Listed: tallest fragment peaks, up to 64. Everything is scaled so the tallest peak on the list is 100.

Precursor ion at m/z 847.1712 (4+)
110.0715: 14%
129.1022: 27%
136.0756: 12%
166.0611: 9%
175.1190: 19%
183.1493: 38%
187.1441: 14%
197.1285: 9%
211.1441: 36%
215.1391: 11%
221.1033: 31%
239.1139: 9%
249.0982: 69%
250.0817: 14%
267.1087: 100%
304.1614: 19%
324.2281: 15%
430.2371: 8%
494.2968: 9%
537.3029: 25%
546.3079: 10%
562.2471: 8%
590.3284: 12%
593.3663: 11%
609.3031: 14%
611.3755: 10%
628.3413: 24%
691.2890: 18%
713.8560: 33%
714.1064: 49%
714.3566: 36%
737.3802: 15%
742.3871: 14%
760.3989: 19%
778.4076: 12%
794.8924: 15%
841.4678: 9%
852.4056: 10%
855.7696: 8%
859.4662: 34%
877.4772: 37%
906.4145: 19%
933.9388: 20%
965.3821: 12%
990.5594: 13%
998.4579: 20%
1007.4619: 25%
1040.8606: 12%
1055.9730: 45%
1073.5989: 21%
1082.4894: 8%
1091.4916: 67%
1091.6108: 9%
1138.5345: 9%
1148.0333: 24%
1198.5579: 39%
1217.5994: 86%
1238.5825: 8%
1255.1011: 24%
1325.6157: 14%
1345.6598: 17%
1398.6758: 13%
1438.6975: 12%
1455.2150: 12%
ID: EHPILSTVITIADEYDDKQPLTSKEEEER
Estimated confidence: 0.99
Modifications: none; Chemical formula: C146H233N37O55; Monoisotopic mass: 3384.6573 Da; Precursor error: -0.5 ppm; Matched intensity: 76%; Bond coverage: 22 of 28; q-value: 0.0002; Species: Homo sapiens
Fragment matches: y_1 = 175.1190, y_2 = 304.1614, y_4 = 562.2471, y_5 = 691.2890, y_7 = 906.4145, y_8 = 1007.4619, y_10 = 1217.5994, y_10 2+ = 609.3031, y_11 = 1345.6598, y_12 2+ = 737.3802, y_13 2+ = 794.8924, y_14 2+ = 852.4056, y_15 2+ = 933.9388, y_16 2+ = 998.4579, y_17 2+ = 1055.9730, y_18 2+ = 1091.4916, y_19 2+ = 1148.0333, y_20 2+ = 1198.5579, y_21 2+ = 1255.1011, y_24 2+ = 1398.6758, y_25 2+ = 1455.2150, b_2 = 267.1087, b_5 = 590.3284, b_7 = 778.4076, b_8 = 877.4772, b_9 = 990.5594, b_10 = 1091.6108, b_10 2+ = 546.3079, b_14 2+ = 760.3989, y_18-H2O 2+ = 1082.4894, b_2-H2O = 249.0982, b_8-H2O = 859.4662, b_8-H2O 2+ = 430.2371, b_10-H2O = 1073.5989, b_10-H2O 2+ = 537.3029, a_2 = 239.1139, int. PI-CO = 183.1493, int. IT-CO = 187.1441, int. IT-H2O = 197.1285, int. PI = 211.1441, int. IT = 215.1391, int. PIL = 324.2281, int. PILSTV = 611.3755, imm. H = 110.0715, imm. Y = 136.0756

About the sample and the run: The origin of the sample is Homo sapiens. Sample details: material: right atrium biopsy; clinical group: mitral valve regurgitation; fraction: 11. The protease used was trypsin. The measurements used Q Exactive as the mass spectrometer and HCD for fragmentation.